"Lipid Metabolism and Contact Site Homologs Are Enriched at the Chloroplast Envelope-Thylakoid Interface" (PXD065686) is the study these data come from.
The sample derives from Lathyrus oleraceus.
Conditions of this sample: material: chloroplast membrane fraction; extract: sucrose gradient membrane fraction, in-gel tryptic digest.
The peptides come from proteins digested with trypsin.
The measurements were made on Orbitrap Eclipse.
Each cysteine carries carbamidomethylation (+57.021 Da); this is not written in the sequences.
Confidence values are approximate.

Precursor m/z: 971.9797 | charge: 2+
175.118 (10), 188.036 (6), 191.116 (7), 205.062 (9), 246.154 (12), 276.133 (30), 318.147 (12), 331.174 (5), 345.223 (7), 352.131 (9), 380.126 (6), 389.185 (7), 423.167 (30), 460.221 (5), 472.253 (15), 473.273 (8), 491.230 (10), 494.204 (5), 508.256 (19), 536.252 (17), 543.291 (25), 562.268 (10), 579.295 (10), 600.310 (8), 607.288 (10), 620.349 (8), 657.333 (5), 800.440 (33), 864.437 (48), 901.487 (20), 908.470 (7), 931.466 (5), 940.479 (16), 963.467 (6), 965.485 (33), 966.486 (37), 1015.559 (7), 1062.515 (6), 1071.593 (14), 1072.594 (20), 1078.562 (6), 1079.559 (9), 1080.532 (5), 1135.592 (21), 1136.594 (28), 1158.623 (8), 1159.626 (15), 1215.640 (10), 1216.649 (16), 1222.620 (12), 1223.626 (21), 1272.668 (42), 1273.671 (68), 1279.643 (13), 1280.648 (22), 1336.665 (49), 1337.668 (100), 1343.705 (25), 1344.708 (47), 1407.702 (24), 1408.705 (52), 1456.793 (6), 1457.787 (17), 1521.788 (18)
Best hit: AFGM[Oxidation]LAGGSGITPM[Oxidation]FQVAR 99%
Modified residues: oxidation on M4 and oxidation on M14 | Theoretical neutral mass: 1941.9441 Da | Precursor mass error: +0.4 ppm | Explained intensity: 57% | Backbone bonds with an ion: 14 of 18 | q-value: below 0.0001 | Protein: cytochrome-b5 reductase (KIW84_032865, A0A9D4XYP2) | Location: 152-170 | Order not fixed by the main ion series: A1-G3, P13-M14, F15-Q16
Explained peaks: 175.118 = y1, 191.116 = a2, 246.154 = y2, 276.133 = b3, 318.147 = internal GM[Oxidation]L, 345.223 = y3, 352.131 = internal FGM[Oxidation], 389.185 = internal GM[Oxidation]LA, 423.167 = b4, 472.253 = b5-CH4SO, 508.256 = a5, 536.252 = b5, 543.291 = b6-CH4SO, 579.295 = a6, 600.310 = b7-CH4SO, 607.288 = b6, 620.349 = y5, 657.333 = b8-CH4SO, 800.440 = y7-CH4SO, 864.437 = y7, 901.487 = y8-CH4SO, 963.467 = p-NH3++, 965.485 = y8, 966.486 = y8 13C, 1071.593 = y10-CH4SO, 1078.562 = y9, 1135.592 = y10, 1136.594 = y10 13C, 1158.623 = y11-CH4SO, 1215.640 = y12-CH4SO, 1222.620 = y11, 1272.668 = y13-CH4SO, 1279.643 = y12, 1336.665 = y13, 1343.705 = y14-CH4SO, 1407.702 = y14, 1456.793 = y15-CH4SO